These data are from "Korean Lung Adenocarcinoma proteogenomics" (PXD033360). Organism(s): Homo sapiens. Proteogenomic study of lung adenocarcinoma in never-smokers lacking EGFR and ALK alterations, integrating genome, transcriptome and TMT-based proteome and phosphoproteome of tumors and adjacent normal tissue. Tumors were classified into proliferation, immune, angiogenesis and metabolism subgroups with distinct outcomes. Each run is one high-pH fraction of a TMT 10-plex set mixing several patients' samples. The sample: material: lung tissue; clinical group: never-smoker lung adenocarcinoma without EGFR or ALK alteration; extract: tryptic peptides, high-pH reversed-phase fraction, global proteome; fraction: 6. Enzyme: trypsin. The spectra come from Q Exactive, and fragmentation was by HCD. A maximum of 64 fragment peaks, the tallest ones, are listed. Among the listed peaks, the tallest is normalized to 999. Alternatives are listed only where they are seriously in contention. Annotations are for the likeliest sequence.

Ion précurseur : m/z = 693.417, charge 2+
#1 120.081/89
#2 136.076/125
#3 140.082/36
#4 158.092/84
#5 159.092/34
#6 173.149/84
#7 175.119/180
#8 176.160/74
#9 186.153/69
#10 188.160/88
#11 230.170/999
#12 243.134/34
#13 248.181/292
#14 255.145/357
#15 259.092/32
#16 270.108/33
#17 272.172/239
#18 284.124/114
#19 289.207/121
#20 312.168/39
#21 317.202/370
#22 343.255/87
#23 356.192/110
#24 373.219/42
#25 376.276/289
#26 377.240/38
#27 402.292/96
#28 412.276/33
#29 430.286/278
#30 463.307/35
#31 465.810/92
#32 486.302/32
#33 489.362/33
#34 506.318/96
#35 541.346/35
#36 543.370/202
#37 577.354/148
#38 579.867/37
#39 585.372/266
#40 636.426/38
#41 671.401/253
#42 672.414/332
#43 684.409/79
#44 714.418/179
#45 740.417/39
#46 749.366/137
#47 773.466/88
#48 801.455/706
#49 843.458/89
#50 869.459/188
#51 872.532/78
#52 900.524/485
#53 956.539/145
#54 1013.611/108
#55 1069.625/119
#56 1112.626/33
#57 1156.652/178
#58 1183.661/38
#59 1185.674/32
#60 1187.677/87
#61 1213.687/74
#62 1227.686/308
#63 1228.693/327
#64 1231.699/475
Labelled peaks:
158.09 y1-NH3+
175.12 y1+
230.17 tag ion
255.15 y2-NH3+
272.17 y2+
343.26 b1+
356.19 y3-NH3+
373.22 y3+
402.29 a2+
412.28 b2-H2O+
430.29 b2+
486.30 y4+
543.37 b3+
684.41 prec-H2O++
843.46 y8+
872.53 a7+
900.52 b7+
956.54 y9+
1013.61 b8+
Ranked matches:
- (+229.16)-LSLAQTGLTPR | confident, 99%
Elemental formula: C58[13C]4H109N16[15N]O18
Calculated monoisotopic mass: 1384.8241 Da
Matched intensity: 37%
Bond coverage: 7 of 10
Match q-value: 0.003
Source protein: Capping protein, Arp2/3 and myosin-I linker protein 2 (CARMIL2, Q6F5E8)
Location: 309-319
Species: Homo sapiens
Residues whose order the peaks leave open: A4-G7